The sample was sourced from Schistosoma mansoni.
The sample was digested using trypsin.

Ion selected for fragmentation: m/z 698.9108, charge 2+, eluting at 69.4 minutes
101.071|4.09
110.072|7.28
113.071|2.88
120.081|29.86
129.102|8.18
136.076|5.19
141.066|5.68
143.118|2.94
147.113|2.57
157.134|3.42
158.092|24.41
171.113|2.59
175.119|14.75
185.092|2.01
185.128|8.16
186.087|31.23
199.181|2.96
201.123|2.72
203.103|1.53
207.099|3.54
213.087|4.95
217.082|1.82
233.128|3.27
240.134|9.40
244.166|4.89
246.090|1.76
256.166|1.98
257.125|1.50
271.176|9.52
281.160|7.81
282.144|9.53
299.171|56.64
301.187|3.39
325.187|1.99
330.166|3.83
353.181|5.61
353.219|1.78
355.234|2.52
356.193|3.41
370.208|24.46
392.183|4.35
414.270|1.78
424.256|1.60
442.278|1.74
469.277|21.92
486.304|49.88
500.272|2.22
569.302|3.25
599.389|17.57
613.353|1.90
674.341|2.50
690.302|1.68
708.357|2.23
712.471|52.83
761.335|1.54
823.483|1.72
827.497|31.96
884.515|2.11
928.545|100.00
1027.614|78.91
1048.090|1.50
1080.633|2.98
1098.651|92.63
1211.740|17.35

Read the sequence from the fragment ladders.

Since the precursor at m/z 698.9108 has charge 2+, its neutral mass is 1395.807 Da.

y ladder, starting at 19.018 for water plus a proton, read from the C-terminus:
y1 175.119: +156.101 = R
y 486.304: +311.185 = residues left unassigned
y 599.389: +113.085 = L/I
y 712.471: +113.082 = L/I
y 827.497: +115.026 = D
y 928.545: +101.048 = T
y 1027.614: +99.069 = V
y 1098.651: +71.037 = A
y 1211.740: +113.089 = L/I
What remains between the final y ion and the whole peptide (MH+)? 185.07 = a mass that would fit A + N, or G + Q

b series, N-terminal end first, starting from the mass of a proton (1.007):
b2 186.087: +185.080 = a mass that would fit A + N, or G + Q
b3 299.171: +113.084 = L/I
b4 370.208: +71.037 = A
b5 469.277: +99.069 = V

Partial sequence: [185.080]LAVTDLL[311.185]R. Leu and Ile weigh the same, so both are written L.

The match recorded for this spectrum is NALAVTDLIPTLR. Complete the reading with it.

NA weighs 185.080, for the gap of 185.080.
PTL weighs 311.185, for the gap of 311.185.
Peptide mass: 1395.809 Da (calculated).

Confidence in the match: confident
Interpreted peaks:
175.119: y1
486.304: y4
599.389: y5
712.471: y6
827.497: y7
928.545: y8
1027.614: y9
1098.651: y10
1211.740: y11
186.087: b2
299.171: b3
370.208: b4
469.277: b5
1080.633: y10-H2O
281.160: b3-H2O
282.144: b3-NH3
353.181: b4-NH3
158.092: a2
271.176: a3
143.118: int AV-CO
157.134: int AL-CO
171.113: int AV
185.128: int AL
201.123: int VT
217.082: int TD
256.166: int ALA
330.166: int TDL
355.234: int ALAV